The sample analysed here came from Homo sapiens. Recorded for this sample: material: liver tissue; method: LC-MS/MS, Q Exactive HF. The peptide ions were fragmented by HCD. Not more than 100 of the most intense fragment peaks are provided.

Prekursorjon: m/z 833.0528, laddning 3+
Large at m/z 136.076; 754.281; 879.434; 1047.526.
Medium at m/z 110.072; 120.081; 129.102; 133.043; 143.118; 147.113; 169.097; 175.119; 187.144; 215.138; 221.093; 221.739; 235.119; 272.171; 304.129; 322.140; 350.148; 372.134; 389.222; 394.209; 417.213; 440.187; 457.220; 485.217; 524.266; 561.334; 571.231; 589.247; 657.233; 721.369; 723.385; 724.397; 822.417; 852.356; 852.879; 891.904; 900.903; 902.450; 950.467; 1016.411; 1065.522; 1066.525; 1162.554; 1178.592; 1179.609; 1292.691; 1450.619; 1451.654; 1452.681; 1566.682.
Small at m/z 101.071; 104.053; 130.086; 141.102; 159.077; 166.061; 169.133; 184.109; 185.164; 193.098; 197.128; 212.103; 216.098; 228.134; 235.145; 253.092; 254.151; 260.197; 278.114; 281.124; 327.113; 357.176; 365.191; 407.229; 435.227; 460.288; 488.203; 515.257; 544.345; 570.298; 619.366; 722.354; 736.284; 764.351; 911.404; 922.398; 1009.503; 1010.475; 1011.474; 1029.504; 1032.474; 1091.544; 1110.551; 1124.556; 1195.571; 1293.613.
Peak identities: M immonium 104.053, H immonium 110.072, C(cam) immonium 133.043, Y immonium 136.076, int(PA-CO) 141.102, int(GT) 159.077, int(PA) 169.097, int(VP-CO) 169.133, y1 175.119, int(TL-CO) 187.144, a2 193.098, int(VP) 197.128, int(TL) 215.138, b2 221.093, int(PH) 235.119, int(HD) 253.092, y5-H2O 2+ 272.171, b3-H2O 304.129, b3 322.140, int(PHD) 350.148, a4 407.229, b4-H2O 417.213, b4 435.227, y4 460.288, y10-H2O 2+ 515.257, y10 2+ 524.266, y5 561.334, y6 721.369, y7 822.417, y8 879.434, y17-H2O 2+ 891.904, y17 2+ 900.903, y9 950.467, y10-H2O 1029.504, y10 1047.526, y11 1162.554, b13 1450.619, y14 1451.654, y15 1566.682
ID: YGTLYVPHDGTMDPAGTC(cam)TTLAR (99%)
Share of listed intensity explained: 53%; Protein match: Sarcosine dehydrogenase, mitochondrial (SARDH, Q9UL12); Position in protein: 200-222; Neutral mass: 2496.137 Da